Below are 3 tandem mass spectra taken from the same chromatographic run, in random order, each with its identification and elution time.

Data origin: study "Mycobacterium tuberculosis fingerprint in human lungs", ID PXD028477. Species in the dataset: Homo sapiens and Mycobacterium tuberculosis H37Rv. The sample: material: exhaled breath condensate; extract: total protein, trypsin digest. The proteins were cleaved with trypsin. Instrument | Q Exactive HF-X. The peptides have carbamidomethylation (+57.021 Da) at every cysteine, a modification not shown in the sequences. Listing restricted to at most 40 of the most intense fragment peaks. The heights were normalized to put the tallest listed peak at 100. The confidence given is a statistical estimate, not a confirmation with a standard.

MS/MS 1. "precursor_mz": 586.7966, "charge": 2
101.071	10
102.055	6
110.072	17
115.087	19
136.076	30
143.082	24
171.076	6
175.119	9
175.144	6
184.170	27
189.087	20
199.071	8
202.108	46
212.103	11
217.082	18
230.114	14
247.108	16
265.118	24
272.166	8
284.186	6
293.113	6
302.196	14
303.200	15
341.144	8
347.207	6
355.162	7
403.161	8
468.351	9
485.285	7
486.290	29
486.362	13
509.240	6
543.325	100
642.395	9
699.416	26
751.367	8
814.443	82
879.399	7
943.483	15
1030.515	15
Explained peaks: 175.119 y1 +R, 347.207 y3 +TA, 543.325 y5 +PV, 642.395 y6 +V, 699.416 y7 +G, 814.443 y8 +N[Deamidated], 943.483 y9 +E, 1030.515 y10 +S, 143.082 b2 +AA, 230.114 b3 +S, 212.103 b3-H2O, 341.144 b4-H2O, 115.087 a2, 189.087 int. SE-CO, 199.071 int. SE-H2O, 217.082 int. SE, 102.055 imm E
Likeliest peptide: AASEN[Deamidated]GVPVTAR
Assignment confidence: confident, 99%
Runners-up: none in contention
tR = 18.2 min

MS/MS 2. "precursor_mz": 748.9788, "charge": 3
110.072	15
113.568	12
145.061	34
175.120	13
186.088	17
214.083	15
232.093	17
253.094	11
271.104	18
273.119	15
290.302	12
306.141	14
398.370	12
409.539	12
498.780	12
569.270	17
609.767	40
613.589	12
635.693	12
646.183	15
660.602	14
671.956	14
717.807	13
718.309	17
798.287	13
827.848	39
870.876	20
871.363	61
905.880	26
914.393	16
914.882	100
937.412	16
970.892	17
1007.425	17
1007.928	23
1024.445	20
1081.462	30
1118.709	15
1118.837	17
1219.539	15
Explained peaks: 175.120 y1 +R, 569.270 y5, 937.412 y9, 1024.445 y10 +S, 1081.462 y11 +G, 609.767 y12++ +H, 717.807 y14++ +SQ[Deamidated], 827.848 y16++ +GY, 871.363 y17++ +S, 914.882 y18++ +S, 1007.425 y20++ +GQ, 145.061 b2 +SG, 232.093 b3 +S, 905.880 y18-H2O++, 214.083 b3-H2O, 271.104 b4-H2O, 186.088 int. GQ, 273.119 int. SGQ, 110.072 imm H, 718.309 y14++ isotope, 1007.928 y20++ isotope
Likeliest peptide: SGSGQSSGYSQ[Deamidated]HGSGSSHSSGYR
Assignment confidence: fairly confident, 95%
Runners-up: none in contention
tR = 12.6 min

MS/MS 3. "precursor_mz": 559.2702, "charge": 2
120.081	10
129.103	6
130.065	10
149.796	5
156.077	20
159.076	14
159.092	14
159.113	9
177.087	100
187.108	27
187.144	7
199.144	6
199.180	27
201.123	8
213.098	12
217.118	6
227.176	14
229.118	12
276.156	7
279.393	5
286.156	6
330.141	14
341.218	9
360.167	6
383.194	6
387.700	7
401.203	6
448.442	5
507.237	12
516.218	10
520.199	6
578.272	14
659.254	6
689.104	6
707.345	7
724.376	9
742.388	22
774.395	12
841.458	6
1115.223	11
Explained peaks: 156.077 y1 +H, 213.098 y2 +G, 360.167 y3 +F, 507.237 y4 +F, 578.272 y5 +A, 774.395 y7 +PV, 387.700 y7++, 229.118 b2 +ID, 201.123 a2, 383.194 int. DPVA, 120.081 imm F
Likeliest peptide: IDDPVAFFGH
Assignment confidence: confident, 99%
Runners-up: none in contention
tR = 58.5 min